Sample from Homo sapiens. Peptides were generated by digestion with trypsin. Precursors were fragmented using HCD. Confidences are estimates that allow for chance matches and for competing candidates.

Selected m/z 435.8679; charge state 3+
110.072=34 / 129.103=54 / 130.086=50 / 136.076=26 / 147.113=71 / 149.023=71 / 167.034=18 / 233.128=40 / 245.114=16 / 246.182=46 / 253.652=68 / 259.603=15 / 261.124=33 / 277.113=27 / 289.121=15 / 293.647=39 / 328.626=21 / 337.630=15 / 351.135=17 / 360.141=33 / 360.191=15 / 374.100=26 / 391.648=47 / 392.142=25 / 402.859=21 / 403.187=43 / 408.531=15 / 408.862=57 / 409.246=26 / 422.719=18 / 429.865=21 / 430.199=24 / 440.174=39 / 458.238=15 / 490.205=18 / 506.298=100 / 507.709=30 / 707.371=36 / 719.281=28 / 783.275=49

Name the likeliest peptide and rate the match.
#1 QDM(+15.99)AHSNPYVK 0.99

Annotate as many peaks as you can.
110.072 Imm-H; 129.103 y1-H2O; 130.086 y1-NH3; 136.076 Imm-Y; 147.113 y1; 233.128 PY-CO internal; 246.182 y2; 253.652 y4 2+; 261.124 PY internal; 360.191 PYV internal; 374.100 b3-NH3; 391.648 b7-H2O 2+; 392.142 b7-NH3 2+; 409.246 y3; 422.719 y7 2+; 429.865 precursor-H2O 3+; 430.199 precursor-H2O 3+ isotope; 440.174 b8-H2O 2+; 458.238 y8 2+; 506.298 y4; 707.371 y6; 783.275 b7-NH3

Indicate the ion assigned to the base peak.
At m/z 506.298: y4, corresponding to the last 4 residues (PYVK), charge 1+.

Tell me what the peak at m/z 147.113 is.
What appears at m/z 147.113 is y1, namely the last residue (K), charge 1+.